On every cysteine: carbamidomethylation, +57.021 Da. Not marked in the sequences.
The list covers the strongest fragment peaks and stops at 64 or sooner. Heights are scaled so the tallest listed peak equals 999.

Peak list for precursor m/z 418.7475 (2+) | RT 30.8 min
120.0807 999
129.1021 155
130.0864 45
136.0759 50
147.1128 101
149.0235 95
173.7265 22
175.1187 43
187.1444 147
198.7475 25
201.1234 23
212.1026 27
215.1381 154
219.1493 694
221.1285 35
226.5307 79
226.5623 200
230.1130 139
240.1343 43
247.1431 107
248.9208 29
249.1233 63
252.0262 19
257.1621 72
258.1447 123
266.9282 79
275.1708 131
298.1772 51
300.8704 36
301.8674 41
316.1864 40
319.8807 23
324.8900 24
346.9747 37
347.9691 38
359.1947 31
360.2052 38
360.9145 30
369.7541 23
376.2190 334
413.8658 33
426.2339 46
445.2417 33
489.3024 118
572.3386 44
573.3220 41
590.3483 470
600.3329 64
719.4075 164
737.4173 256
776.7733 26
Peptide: VFTLTQK (99%)
PTMs: none
Theoretical neutral mass: 835.4804 Da
Intensity explained: 80%
Protein match: NAD-binding protein (FOMPIDRAFT_162356, S8DWL2)
Residues: 127-133
Neutral mass: 835.480 Da
Peaks accounted for:
- F immonium, 120.0807
- y1-H2O, 129.1021
- y1-NH3, 130.0864
- y1, 147.1128
- internal-TL-CO, 187.1444
- internal-TQ-H2O, 212.1026
- internal-TL, 215.1381
- a2, 219.1493
- internal-FT-CO, 221.1285
- internal-TQ, 230.1130
- b2, 247.1431
- internal-FT, 249.1233
- y2-H2O, 257.1621
- y2-NH3, 258.1447
- y2, 275.1708
- internal-TLT-H2O, 298.1772
- internal-TLT, 316.1864
- y3-NH3, 359.1947
- y6-H2O^2, 360.2052
- y3, 376.2190
- y4, 489.3024
- y5-H2O, 572.3386
- y5-NH3, 573.3220
- y5, 590.3483
- y6-H2O, 719.4075
- y6, 737.4173

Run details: The sample comes from Fomitopsis pinicola. The proteins underwent trypsin digestion. Instrument used: Orbitrap Exploris 480.